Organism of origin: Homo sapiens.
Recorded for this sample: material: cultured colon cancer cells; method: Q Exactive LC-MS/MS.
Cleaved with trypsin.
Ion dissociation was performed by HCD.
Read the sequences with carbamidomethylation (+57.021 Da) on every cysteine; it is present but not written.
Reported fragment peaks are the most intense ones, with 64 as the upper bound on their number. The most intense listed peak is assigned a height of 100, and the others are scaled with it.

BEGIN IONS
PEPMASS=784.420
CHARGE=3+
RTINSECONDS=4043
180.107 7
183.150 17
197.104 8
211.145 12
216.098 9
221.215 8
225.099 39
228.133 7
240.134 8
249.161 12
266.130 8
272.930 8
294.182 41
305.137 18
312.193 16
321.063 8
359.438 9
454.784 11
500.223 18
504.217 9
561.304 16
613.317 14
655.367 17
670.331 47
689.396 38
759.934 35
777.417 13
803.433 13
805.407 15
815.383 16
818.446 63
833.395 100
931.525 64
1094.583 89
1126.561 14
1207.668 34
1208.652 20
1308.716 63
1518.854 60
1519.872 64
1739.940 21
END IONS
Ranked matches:
  HSQFLGYPITLYLEKEREK - 0.50
  HSQFIGYPITLYLEKEREK - 0.50
These differ only by I and L, which have the same mass.
Precursor neutral mass: 2350.238 Da
Labelled peaks (best match):
183.150: int(PI-CO)
197.104: a2
211.145: int(PI)
216.098: int(SQ)
225.099: b2
294.182: int(PIT-H2O)
312.193: int(PIT)
500.223: b4
561.304: y4
613.317: b5
670.331: b6
689.396: y5
759.934: y12²⁺
815.383: b7-H2O
818.446: y6
833.395: b7
931.525: y7
1094.583: y8
1126.561: b10-H2O
1207.668: y9
1308.716: y10
1518.854: y12